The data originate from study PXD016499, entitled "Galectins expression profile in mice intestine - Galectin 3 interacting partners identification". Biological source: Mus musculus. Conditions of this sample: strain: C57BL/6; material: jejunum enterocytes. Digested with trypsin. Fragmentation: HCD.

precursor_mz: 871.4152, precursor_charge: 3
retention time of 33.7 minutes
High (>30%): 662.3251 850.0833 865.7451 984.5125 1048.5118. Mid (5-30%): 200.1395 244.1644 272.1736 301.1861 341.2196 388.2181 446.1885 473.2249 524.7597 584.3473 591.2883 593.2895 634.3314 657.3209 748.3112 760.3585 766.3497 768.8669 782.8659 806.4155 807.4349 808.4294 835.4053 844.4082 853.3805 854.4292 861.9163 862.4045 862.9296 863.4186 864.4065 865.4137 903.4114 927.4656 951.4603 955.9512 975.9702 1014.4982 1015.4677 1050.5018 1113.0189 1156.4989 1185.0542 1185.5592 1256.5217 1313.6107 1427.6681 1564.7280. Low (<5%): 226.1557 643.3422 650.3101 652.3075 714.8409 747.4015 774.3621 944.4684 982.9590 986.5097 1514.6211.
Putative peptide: REAAYAPPASGNQNHPGM[Oxidation]YPVSGPK (secure)
Modifications: oxidation on M18
Calculated monoisotopic mass: 2611.2238 Da
Backbone bonds with an ion: 14 of 24
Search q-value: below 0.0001
From protein: Lipoma-preferred partner homolog (Lpp, Q8BFW7)
Residues: 329-353
Taxon: Mus musculus
Precursor neutral mass: 2611.224 Da
Order not shown by the fragments: R1-Y5, P7-A9, G11-N12, G17-M18, P20-V21, P24-K25
What each peak is: y2-H2O (226.16), y2 (244.16), y3 (301.19), y4 (388.22), y10++ (524.76), y6 (584.35), b5 (591.29), b12++ (593.29), a6 (634.33), y12++ (650.31), b13++ (657.32), b6 (662.33), y7 (747.40), b15-NH3++ (774.36), b15++ (782.87), precursor-CH4SO+++ (850.08), precursor-H2O+++ (865.41), precursor-NH3+++ (865.75), b9 (927.47), y9 (951.46), y19++ (975.97), y10-CH4SO (984.51), a10 (986.51), b10 (1014.50), y10 (1048.51), b21++ (1113.02), b23++ (1185.05), b12 (1185.56), b13 (1313.61), b14 (1427.67), b15 (1564.73)